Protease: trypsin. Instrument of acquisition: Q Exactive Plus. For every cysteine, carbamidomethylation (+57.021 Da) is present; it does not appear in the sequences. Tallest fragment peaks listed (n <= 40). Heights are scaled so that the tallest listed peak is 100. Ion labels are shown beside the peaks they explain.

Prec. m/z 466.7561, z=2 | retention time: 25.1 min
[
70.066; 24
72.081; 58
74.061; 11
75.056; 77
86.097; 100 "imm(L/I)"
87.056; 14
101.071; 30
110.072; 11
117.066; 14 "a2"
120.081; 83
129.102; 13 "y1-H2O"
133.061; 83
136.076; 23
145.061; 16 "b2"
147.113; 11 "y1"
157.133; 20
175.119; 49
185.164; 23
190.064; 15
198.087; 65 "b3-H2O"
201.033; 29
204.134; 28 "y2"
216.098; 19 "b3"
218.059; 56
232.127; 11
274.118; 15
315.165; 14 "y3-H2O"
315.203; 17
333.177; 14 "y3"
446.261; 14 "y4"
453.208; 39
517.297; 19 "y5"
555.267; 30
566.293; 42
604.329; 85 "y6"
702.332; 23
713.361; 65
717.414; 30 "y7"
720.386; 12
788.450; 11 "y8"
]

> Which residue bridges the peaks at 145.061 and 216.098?
The gap equals 71.037 and corresponds to alanine (A), which has a residue mass of 71.037.

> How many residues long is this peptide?
The peptide is 10 residues long.

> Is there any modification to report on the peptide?
No, there is none to report.

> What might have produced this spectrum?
{"GSALSALEGK": 0.99}

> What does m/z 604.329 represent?
The ion at m/z 604.329 is y6, corresponding to the last 6 residues (SALEGK), charge 1+.